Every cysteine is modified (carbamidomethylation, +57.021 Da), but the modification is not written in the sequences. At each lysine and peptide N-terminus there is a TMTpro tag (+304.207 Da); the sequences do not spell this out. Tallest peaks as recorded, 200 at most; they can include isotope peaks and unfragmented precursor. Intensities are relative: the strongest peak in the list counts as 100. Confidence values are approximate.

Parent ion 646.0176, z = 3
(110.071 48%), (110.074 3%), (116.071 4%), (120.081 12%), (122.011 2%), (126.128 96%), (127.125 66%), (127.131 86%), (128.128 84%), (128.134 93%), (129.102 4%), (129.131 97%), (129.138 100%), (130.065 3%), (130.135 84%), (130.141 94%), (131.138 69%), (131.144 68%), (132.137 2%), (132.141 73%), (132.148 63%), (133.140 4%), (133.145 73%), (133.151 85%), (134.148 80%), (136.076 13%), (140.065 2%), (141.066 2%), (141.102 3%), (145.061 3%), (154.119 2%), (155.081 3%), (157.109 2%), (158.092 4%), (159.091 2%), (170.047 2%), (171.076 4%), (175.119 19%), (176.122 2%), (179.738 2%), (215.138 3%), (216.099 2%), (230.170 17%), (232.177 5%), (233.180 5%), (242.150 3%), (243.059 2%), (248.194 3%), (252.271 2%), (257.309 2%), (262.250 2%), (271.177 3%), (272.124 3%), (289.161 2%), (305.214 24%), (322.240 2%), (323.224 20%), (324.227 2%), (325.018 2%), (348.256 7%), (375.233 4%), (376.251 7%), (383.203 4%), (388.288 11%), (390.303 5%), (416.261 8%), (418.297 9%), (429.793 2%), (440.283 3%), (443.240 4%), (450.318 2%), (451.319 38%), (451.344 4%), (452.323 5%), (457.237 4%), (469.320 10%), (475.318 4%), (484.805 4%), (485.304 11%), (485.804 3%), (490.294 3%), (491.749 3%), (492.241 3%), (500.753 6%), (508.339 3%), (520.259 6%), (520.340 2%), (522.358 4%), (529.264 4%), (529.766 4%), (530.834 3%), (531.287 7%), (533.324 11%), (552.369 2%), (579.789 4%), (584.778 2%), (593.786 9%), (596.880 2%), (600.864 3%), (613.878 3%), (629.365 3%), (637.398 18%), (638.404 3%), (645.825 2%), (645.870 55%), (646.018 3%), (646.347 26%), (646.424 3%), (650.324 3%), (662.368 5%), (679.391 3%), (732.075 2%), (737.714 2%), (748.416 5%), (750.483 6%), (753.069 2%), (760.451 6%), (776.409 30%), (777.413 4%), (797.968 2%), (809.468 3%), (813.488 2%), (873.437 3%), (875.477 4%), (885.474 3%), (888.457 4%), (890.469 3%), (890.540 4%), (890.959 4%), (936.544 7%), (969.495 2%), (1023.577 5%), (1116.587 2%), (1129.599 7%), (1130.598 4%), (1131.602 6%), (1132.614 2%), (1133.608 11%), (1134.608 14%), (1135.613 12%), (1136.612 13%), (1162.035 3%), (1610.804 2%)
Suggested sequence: LN(deam)ENHSGELWK (confidence 99%)
Chemical formula: C74[13C]14H136N18[15N]4O26; Calculated mass: 1935.0347 Da; Precursor error: -1.9 ppm; Backbone bonds with an ion: 10 of 10; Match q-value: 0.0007; Source protein: Scaffold protein ILK (ILK, Q13418); Residues: 199-209; Neutral mass: 1935.031 Da; Residues the ladder does not order: none
Identified fragments: Imm-H = 110.071, reporter = 126.128, reporter = 127.125, reporter = 127.131, reporter = 128.128, reporter = 128.134, reporter = 129.131, reporter = 129.138, reporter = 130.135, reporter = 130.141, reporter = 131.138, reporter = 131.144, reporter = 132.137, reporter = 132.141, reporter = 132.148, reporter = 133.140, reporter = 133.145, reporter = 133.151, reporter = 134.148, Imm-W = 159.091, whole tag = 305.214, a1 = 390.303, b1 = 418.297, y1 = 451.319, y1 13C = 452.323, b5^2 = 457.237, b6-H2O^2 = 491.749, b6-NH3^2 = 492.241, b6^2 = 500.753, b7-H2O^2 = 520.259, b7^2 = 529.264, b7^2 13C = 529.766, b2 = 533.324, b8-H2O^2 = 584.778, b8^2 = 593.786, y2 = 637.398, y2 13C = 638.404, parent^3 = 646.018, b9^2 = 650.324, b3 = 662.368, a4 = 748.416, y3 = 750.483, b4 = 776.409, b4 13C = 777.413, y5 = 936.544, y6 = 1023.577

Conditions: Sample: Homo sapiens. Enzymatic digestion was performed using trypsin. The instrument in this experiment was Orbitrap Exploris 480; ions were fragmented by HCD.